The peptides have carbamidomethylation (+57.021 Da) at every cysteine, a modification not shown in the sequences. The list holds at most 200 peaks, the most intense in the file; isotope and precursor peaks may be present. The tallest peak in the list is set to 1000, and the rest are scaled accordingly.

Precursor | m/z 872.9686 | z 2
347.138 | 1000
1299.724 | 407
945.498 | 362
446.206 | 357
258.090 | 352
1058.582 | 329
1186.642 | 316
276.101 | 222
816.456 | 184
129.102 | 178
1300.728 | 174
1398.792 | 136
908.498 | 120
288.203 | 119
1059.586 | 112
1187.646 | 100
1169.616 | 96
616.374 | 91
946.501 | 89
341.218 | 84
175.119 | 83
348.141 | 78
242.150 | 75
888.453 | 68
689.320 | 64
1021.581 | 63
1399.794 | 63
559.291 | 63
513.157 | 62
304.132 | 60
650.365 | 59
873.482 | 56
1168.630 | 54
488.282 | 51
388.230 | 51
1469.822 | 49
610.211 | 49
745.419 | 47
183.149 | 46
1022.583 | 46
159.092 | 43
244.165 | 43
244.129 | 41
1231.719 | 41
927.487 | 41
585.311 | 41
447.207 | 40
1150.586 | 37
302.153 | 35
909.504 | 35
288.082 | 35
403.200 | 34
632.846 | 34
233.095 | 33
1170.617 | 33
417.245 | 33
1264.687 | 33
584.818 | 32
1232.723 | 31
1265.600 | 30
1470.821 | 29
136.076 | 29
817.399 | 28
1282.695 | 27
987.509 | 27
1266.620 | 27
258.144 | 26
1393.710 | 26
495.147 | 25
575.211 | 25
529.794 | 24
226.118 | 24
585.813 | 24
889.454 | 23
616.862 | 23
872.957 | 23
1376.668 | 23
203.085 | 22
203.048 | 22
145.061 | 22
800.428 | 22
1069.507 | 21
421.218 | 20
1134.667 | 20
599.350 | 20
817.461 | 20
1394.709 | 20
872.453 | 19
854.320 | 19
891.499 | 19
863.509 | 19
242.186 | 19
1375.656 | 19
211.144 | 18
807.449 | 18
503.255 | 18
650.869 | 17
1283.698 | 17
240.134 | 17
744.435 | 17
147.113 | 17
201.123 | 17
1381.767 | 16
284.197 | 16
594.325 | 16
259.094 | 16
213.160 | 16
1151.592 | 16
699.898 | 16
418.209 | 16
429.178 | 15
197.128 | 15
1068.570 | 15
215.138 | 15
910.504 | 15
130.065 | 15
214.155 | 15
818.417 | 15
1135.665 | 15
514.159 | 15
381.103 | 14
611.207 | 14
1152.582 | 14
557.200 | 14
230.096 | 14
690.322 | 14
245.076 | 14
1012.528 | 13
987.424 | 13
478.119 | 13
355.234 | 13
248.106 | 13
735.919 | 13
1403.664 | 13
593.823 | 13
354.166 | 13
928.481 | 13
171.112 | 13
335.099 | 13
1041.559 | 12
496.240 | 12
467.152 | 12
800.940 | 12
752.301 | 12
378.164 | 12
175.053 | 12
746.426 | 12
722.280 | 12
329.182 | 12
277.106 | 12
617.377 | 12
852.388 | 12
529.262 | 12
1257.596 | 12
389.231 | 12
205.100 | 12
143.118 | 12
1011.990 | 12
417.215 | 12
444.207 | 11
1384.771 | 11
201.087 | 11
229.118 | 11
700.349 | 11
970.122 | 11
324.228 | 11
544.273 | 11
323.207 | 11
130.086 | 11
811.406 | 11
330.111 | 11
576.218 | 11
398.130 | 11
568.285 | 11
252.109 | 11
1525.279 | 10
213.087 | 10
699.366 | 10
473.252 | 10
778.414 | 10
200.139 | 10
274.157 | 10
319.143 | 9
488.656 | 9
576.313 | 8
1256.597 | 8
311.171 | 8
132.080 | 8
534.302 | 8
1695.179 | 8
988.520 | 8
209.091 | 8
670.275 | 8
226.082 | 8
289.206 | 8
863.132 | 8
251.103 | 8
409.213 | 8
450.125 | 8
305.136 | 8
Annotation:
y1 +R	175.12
y2 +L	288.20
y3 +E	417.25
y4 +A	488.28
y5 +K	616.37
y6 +E	745.42
y7 +A	816.46
y8 +E	945.50
y8²⁺	473.25
y9 +I	1058.58
y9²⁺	529.79
y10 +Q	1186.64
y10²⁺	593.82
y11 +L	1299.72
y11²⁺	650.37
y12 +V	1398.79
y12²⁺	699.90
y13 +A	1469.82
y14²⁺ +M	800.94
b1 +[Carbamyl]-T	145.06
b2 +M	276.10
b3 +A	347.14
b4 +V	446.21
b5 +L	559.29
b7 +QI	800.43
y5-NH3	599.35
y8-H2O	927.49
y9-NH3	1041.56
y10-H2O	1168.63
y10-NH3	1169.62
y10-H2O²⁺	584.82
y10-NH3²⁺	585.31
y11-NH3	1282.70
y12-NH3	1381.77
b2-H2O	258.09
a2	248.11
a3	319.14
a4	418.21
internal-AV-CO	143.12
internal-AV	171.11
internal-KA	200.14
internal-EA	201.09
internal-MA	203.09
internal-VL	213.16
internal-LQ-CO	214.16
internal-EK-H2O	240.13
internal-LQ	242.15
internal-EK	258.14
internal-AVL	284.20
internal-MAV	302.15
internal-AEK-H2O	311.17
internal-AEK	329.18
internal-VLQ	341.22
internal-LQI	355.23
b2-H2O 13C	259.09
b2 13C	277.11
y2 13C	289.21
b3 13C	348.14
b4 13C	447.21
y10-NH3²⁺ 13C	585.81
y10²⁺ 13C	594.33
y5 13C	617.38
y11²⁺ 13C	650.87
y6 13C	746.43
y7 13C	817.46
y8 13C	946.50
y9 13C	1059.59
y10-NH3 13C	1170.62
y10 13C	1187.65
y11-NH3 13C	1283.70
y11 13C	1300.73
y12 13C	1399.79
y13 13C	1470.82
Top candidate: [Carbamyl]-TMAVLQIEAEKAELR
Reliability: almost certain, 99%
Modifications: carbamylation on the N-terminus | Formula: C74H129N21O25S | Explained intensity: 68% | Cleavages seen: 14 of 14 | Species: Homo sapiens

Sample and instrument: Sample source (organism): Homo sapiens. Recorded for this sample: clinical group: histologically normal; time: fetal; material: ovary; extract: basic reversed-phase peptide fractionation; method: basic reversed-phase fractionation, LTQ Orbitrap Elite; fraction: 10. Proteins were proteolysed with trypsin. The technique used to fragment the peptides was HCD.